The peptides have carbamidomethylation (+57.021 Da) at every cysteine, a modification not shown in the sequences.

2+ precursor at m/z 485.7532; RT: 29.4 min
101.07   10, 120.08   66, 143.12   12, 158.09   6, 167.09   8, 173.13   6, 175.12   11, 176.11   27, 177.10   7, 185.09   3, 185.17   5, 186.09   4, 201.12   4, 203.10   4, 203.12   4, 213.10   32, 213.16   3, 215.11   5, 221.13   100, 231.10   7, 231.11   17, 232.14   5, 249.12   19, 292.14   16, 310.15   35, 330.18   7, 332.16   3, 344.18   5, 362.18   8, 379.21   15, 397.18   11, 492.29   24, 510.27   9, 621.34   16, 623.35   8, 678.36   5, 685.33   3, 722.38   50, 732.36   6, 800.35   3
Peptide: TFTEIFGR, firm, 99%
Modified residues: none
Calculated mass: 969.4920 Da
Precursor error: -0.1 ppm
Intensity explained: 62%
Bond coverage: 6 of 7
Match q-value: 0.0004
Neutral mass: 969.492 Da
Peak assignments: 120.08 = immonium F | 158.09 = y1-NH3 | 175.12 = y1 | 203.10 = internal TE-CO | 215.11 = y2-NH3 | 221.13 = a2 | 231.10 = internal TE | 231.11 = b2-H2O | 232.14 = y2 | 249.12 = b2 | 332.16 = b3-H2O | 344.18 = internal TEI | 362.18 = y3-NH3 | 379.21 = y3 | 492.29 = y4 | 621.34 = y5 | 722.38 = y6

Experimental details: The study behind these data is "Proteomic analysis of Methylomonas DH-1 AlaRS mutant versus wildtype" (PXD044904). Species sampled: Methylomonas sp. The proteins were cleaved with trypsin. The measurements used Q Exactive Plus as the mass spectrometer and HCD for fragmentation.